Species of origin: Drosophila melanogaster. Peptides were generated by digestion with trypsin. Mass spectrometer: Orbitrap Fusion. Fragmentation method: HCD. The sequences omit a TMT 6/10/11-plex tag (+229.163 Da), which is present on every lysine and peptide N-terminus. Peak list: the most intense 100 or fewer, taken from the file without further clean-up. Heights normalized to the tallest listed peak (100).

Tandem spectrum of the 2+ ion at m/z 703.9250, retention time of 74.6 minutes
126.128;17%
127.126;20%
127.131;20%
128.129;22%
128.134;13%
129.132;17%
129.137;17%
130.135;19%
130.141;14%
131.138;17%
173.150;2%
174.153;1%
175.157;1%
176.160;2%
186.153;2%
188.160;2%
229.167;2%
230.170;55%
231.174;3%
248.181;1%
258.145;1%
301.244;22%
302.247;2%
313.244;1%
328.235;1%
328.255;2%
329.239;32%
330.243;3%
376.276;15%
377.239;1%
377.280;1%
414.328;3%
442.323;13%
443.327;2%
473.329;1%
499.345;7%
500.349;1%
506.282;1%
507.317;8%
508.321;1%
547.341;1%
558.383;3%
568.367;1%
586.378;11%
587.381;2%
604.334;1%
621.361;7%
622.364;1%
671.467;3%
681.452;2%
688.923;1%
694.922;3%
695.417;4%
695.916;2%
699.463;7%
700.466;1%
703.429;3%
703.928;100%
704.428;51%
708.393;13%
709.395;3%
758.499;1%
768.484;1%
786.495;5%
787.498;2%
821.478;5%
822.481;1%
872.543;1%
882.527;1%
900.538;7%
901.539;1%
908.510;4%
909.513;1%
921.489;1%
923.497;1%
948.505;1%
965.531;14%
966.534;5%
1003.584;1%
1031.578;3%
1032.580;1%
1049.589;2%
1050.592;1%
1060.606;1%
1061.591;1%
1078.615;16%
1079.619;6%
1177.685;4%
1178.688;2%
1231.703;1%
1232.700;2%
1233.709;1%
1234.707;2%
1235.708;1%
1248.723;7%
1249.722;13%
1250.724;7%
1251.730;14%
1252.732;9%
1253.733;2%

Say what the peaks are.
m/z 376.276: y1
m/z 507.317: y2
m/z 621.361: y3
m/z 708.393: y4
m/z 821.478: y5
m/z 908.510: y6
m/z 965.531: y7
m/z 1078.615: y8
m/z 329.239: b1
m/z 442.323: b2
m/z 499.345: b3
m/z 586.378: b4
m/z 699.463: b5
m/z 786.495: b6
m/z 900.538: b7
m/z 1031.578: b8
m/z 604.334: y3-NH3
m/z 948.505: y7-NH3
m/z 1060.606: y8-H2O
m/z 1061.591: y8-NH3
m/z 568.367: b4-H2O
m/z 681.452: b5-H2O
m/z 768.484: b6-H2O
m/z 882.527: b7-H2O
m/z 301.244: a1
m/z 414.328: a2
m/z 558.383: a4
m/z 671.467: a5
m/z 758.499: a6
m/z 872.543: a7
m/z 1003.584: a8
m/z 694.922: parent-H2O²⁺
m/z 695.417: parent-NH3²⁺
m/z 703.928: parent²⁺
m/z 258.145: int. LGS
m/z 230.170: whole tag
m/z 126.128: reporter ion
m/z 127.126: reporter ion
m/z 127.131: reporter ion
m/z 128.129: reporter ion
m/z 128.134: reporter ion
m/z 129.132: reporter ion
m/z 129.137: reporter ion
m/z 130.135: reporter ion
m/z 130.141: reporter ion
m/z 131.138: reporter ion
m/z 231.174: whole tag+i
m/z 302.247: a1+i
m/z 330.243: b1+i
m/z 377.280: y1+i
m/z 443.327: b2+i
m/z 500.349: b3+i
m/z 508.321: y2+i
m/z 587.381: b4+i
m/z 622.364: y3+i
m/z 695.916: parent-NH3²⁺+i
m/z 700.466: b5+i
m/z 704.428: parent²⁺+i
m/z 709.395: y4+i
m/z 787.498: b6+i
m/z 822.481: y5+i
m/z 901.539: b7+i
m/z 909.513: y6+i
m/z 966.534: y7+i
m/z 1032.580: b8+i
m/z 1079.619: y8+i

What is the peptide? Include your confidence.
VLGSLSNMK (99%)